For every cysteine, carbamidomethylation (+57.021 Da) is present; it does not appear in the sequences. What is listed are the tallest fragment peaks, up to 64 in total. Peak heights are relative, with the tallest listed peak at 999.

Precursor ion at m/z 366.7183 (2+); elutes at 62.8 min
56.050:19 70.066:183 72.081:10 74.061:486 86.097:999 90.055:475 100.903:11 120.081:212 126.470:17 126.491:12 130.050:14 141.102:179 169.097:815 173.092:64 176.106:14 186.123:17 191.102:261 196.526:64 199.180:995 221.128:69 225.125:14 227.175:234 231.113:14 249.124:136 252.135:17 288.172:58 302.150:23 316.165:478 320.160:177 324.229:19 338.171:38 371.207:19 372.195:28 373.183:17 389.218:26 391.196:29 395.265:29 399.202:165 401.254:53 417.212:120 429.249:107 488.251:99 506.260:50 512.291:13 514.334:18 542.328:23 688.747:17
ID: LIPAFTA (prob. 95%)
Modifications: none | Calculated mass: 731.4218 Da | Explained intensity: 91% | Bond coverage: 5 of 6 | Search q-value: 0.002 | Protein match: Uncharacterized protein (SMACR_04591, A0A8S9A4V3) | Protein's organism: Sordaria macrospora | Peptide ends: one end was not made by the enzyme | Stretches of unproven order: none
Ions assigned: imm P at 70.066, imm T at 74.061, imm L/I at 86.097, y1 at 90.055, imm F at 120.081, internal PA-CO at 141.102, internal PA at 169.097, y2-H2O at 173.092, y2 at 191.102, a2 at 199.180, internal FT-CO at 221.128, b2 at 227.175, internal FT-H2O at 231.113, internal FT at 249.124, internal PAF at 316.165, y3-H2O at 320.160, b3 at 324.229, y3 at 338.171, y4-H2O at 391.196, b4 at 395.265, internal PAFT at 417.212, internal IPAF at 429.249, y5-H2O at 488.251, y5 at 506.260, b5 at 542.328

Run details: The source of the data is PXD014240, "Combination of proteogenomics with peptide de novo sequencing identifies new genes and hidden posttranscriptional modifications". The sample derives from Sordaria macrospora. The sample: strain: R19027 (wild type); genotype: wild type; genome: PRJNA391581; material: mycelium; time: 7 days; medium: BMM liquid medium; method: trypsin digestion, pH 8. Proteolytic enzyme: trypsin.